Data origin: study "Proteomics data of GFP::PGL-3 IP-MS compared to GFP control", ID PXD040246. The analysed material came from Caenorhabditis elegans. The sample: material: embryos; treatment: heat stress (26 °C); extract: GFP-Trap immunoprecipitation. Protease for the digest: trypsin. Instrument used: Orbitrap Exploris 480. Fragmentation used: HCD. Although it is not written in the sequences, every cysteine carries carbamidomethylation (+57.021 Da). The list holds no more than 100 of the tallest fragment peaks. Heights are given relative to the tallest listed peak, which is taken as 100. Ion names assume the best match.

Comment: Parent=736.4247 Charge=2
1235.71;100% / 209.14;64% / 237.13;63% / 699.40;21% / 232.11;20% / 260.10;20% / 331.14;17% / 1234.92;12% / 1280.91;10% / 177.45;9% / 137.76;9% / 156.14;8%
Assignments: {"209.14": "a2", "237.13": "b2", "1235.71": "y10"}
Top candidate: HVPYVIFQSLLR
Certainty: 60%
Not ruled out: none of these 40%